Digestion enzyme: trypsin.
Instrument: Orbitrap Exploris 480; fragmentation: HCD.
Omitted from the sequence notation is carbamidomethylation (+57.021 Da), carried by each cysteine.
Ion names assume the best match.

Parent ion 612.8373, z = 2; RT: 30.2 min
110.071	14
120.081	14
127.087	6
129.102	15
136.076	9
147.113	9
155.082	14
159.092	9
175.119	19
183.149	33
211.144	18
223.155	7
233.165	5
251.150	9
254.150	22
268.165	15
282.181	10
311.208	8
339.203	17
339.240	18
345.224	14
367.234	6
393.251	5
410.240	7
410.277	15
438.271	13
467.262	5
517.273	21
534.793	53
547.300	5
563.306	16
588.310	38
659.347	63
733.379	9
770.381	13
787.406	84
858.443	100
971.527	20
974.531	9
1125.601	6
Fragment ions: int. GP-CO (127.087) | a2+ (129.102) | int. GP (155.082) | y1+ (175.119) | int. PL-CO (183.149) | int. PL (211.144) | b3+ (254.150) | int. GPL (268.165) | int. PLA (282.181) | int. GPLA (339.203) | a4+ (339.240) | y3+ (345.224) | b4+ (367.234) | int. PLAQ (410.240) | a5+ (410.277) | b5+ (438.271) | y5+ (517.273) | y11++ (534.793) | y12++ (563.306) | y6+ (588.310) | y7+ (659.347) | y8-NH3+ (770.381) | y8+ (787.406) | y9+ (858.443) | y10+ (971.527) | y12+ (1125.601)
Best match: VGPLAQAAGDAVR 99%
Mods: none; Molecular formula: C52H89N17O17; Calculated monoisotopic mass: 1223.6622 Da; Precursor mass error: -1.8 ppm; Explained intensity: 85%